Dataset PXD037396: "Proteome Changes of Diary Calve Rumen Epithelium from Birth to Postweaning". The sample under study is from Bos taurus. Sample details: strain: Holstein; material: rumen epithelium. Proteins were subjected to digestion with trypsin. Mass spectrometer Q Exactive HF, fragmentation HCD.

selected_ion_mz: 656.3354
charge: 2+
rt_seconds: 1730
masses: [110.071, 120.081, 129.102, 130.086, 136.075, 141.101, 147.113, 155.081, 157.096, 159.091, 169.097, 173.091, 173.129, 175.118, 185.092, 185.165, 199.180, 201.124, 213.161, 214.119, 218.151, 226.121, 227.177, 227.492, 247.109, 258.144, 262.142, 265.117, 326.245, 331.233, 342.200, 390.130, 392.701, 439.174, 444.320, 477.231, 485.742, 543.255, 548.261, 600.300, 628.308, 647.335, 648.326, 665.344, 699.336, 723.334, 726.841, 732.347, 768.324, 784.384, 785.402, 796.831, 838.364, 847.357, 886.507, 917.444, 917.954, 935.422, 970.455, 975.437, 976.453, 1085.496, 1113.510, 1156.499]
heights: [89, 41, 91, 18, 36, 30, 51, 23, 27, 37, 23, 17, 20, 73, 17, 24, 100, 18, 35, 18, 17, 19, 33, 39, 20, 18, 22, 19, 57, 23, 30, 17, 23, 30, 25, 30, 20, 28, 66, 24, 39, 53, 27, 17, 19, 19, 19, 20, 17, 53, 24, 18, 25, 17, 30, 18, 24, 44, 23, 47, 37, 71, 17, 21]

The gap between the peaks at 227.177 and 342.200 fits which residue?
A difference of 115.023 is observed; it matches aspartate (D), residue mass 115.027.

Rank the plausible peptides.
#1 ILDWHVANTDK: very high, 99%

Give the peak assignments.
  147.113 y1
  262.142 y2
  477.231 y4
  548.261 y5
  647.335 y6
  784.384 y7
  392.701 y7²⁺
  970.455 y8
  485.742 y8²⁺
  1085.496 y9
  543.255 y9²⁺
  227.177 b2
  342.200 b3
  665.344 b5
  129.102 y1-H2O
  130.086 y1-NH3
  199.180 a2
  439.174 internal-DWH
  110.071 H immonium
  159.091 W immonium

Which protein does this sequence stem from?
Transaldolase (TALDO1, Q2TBL6), residues 193 to 203.

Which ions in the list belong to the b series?
b2, b3 and b5.